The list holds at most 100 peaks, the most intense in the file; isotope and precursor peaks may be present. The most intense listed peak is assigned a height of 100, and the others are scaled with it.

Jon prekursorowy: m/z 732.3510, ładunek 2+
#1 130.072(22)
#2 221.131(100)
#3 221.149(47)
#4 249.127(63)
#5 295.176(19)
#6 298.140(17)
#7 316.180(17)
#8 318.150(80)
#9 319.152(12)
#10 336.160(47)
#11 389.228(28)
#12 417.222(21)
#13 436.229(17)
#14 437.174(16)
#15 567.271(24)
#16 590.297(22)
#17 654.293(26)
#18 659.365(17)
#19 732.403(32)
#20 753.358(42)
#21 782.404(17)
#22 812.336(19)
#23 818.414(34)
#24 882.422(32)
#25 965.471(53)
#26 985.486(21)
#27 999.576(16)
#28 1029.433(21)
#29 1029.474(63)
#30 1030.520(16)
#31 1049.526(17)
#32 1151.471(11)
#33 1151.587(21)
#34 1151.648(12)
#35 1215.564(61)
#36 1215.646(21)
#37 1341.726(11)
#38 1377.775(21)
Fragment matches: y4 at 436.229; y5 at 567.271; y6 at 654.293; y7 at 753.358; y8 at 882.422; y9 at 1029.474; y11 at 1215.564; b2 at 249.127; b3 at 336.160; y6-CH4SO at 590.297; y8-CH4SO at 818.414; y11-CH4SO at 1151.587; b3-H2O at 318.150; b4-H2O at 417.222; a2 at 221.131; b3-H2O isotope at 319.152
Putative IDs: {"TFSVFEVSMM(+15.99)AAK": "probable", "TFSVFEVSM(+15.99)MAAK": "outside chance"}
Formula: C65H102N14O20S2; Mass error: +2.6 ppm; Intensity explained: 59%; Cleavages seen: 8 of 12; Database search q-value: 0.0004; Order not fixed by the main ion series: T1-F2, M10-K13

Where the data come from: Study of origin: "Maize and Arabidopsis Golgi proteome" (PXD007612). The study's record names Arabidopsis thaliana and Zea mays. Proteolysis was carried out with trypsin. Acquisition instrument: TripleTOF 5600.